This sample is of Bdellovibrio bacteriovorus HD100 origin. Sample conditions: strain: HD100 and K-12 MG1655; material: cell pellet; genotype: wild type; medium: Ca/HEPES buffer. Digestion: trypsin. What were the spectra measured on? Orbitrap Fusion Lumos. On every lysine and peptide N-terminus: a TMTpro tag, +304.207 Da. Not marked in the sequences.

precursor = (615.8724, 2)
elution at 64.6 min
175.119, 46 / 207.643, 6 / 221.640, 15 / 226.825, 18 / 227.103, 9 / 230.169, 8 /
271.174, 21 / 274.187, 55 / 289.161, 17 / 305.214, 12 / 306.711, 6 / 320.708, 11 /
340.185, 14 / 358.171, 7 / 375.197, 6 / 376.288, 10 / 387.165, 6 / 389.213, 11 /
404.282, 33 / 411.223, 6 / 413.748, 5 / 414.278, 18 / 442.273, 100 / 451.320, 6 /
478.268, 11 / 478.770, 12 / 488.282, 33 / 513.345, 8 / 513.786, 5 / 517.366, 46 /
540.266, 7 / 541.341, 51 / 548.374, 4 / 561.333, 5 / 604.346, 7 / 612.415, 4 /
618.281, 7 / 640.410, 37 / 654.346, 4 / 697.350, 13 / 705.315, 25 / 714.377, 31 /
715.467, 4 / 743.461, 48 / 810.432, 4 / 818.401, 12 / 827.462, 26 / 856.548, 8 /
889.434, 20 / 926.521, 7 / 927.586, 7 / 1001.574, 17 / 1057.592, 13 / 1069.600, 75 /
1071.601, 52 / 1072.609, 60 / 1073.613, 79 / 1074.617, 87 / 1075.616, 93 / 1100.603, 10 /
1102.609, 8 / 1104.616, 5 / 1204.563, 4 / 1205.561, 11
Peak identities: 175.119: y1 | 375.197: y3 | 488.282: y4 | 714.377: y6 | 827.462: y7 | 404.282: b1 | 517.366: b2 | 743.461: b4 | 856.548: b5 | 927.586: b6 | 358.171: y3-NH3 | 697.350: y6-NH3 | 810.432: y7-NH3 | 376.288: a1 | 715.467: a4 | 340.185: internal LPE | 411.223: internal PEIA | 540.266: internal PEIAE | 305.214: intact tag
Best match: VLPEIAER [0.99]
Modifications: only the fixed ones
Formula: C49[13C]7H96N12[15N]2O16
Theoretical neutral mass: 1229.7304 Da
Precursor mass error: -0.1 ppm
From protein: Putative phosphate regulon protein (Bd2761, Q6MJL4)
Protein positions: 344-351
Organism: Bdellovibrio bacteriovorus
Observed mass: 1229.730 Da
Order not shown by the fragments: P3-E4
Likely also present: HVVWEALSNDDVR, charge 3, m/z 615.33; its peaks: 274.187: y2 | 389.213: y3 | 541.341: b2 | 618.281: y5 | 640.410: b3 | 705.315: y6 | 818.401: y7 | 889.434: y8 | 1204.563: y10